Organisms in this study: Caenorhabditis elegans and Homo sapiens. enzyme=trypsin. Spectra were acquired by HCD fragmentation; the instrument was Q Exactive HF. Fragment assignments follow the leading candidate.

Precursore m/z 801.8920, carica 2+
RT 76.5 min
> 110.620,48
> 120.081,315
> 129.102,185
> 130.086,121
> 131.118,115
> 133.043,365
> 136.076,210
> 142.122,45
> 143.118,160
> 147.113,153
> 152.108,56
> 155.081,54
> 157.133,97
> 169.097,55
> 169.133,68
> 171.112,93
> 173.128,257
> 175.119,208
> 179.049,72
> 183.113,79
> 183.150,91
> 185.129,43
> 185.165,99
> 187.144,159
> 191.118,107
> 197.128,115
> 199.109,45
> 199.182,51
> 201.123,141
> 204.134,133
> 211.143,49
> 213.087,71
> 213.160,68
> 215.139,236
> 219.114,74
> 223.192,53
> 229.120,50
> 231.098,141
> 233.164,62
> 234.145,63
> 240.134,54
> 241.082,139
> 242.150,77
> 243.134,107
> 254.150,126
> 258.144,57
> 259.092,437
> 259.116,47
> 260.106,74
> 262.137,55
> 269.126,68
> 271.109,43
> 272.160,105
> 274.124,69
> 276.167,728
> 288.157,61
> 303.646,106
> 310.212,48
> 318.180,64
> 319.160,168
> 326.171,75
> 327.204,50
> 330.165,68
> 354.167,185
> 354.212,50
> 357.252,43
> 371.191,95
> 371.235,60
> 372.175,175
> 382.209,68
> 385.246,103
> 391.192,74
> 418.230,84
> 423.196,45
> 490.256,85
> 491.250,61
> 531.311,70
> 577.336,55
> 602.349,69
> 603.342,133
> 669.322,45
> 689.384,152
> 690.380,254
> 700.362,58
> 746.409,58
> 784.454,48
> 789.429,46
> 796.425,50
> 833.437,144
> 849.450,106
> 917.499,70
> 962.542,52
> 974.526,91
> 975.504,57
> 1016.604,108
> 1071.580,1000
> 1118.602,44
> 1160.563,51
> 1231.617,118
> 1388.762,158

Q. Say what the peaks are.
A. 175.12 -> y1 | 276.17 -> y2 | 391.19 -> y3 | 490.26 -> y4 | 603.34 -> y5 | 690.38 -> y6 | 917.50 -> y8 | 974.53 -> y9 | 1071.58 -> y10 | 1231.62 -> y11 | 259.09 -> b2 | 372.18 -> b3 | 241.08 -> b2-H2O | 354.17 -> b3-H2O | 231.10 -> a2 | 269.13 -> int. PGN | 382.21 -> int. PGNL | 133.04 -> imm. C(cam)

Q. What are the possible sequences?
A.
1. EELC(+57.02)PGNLSLVDTR [high, 99%]

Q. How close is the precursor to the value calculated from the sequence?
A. A theoretical m/z of 801.8932 puts the error at -1.5 ppm.